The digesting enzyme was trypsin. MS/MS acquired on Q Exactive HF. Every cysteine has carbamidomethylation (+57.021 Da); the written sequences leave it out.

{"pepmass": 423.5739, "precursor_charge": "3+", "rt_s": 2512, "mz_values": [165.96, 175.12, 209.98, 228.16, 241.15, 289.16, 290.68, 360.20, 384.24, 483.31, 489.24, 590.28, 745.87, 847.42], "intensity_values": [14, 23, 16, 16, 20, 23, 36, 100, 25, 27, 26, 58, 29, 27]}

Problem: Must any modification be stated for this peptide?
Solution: No reportable modification.

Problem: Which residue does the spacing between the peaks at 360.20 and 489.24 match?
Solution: The gap equals 129.04 and corresponds to glutamate (E), which has a residue mass of 129.04.

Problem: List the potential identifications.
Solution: {"VQRVPVTEAGGR": "very high, 99%"}

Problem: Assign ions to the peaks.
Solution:
y4	360.20
y6	590.28
b5^2	290.68
b4	483.31
y5	489.24
b3	384.24
y3	289.16
y1	175.12

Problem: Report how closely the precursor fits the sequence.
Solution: Taking 423.5738 as the calculated m/z, the error equals +0.1 ppm.

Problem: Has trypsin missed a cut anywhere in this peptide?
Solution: 1, C-terminal to R3.

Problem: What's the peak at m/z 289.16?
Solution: m/z 289.16, ion y3, the last 3 residues (GGR), charge 1+.

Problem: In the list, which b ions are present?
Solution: b3, b4 and b5.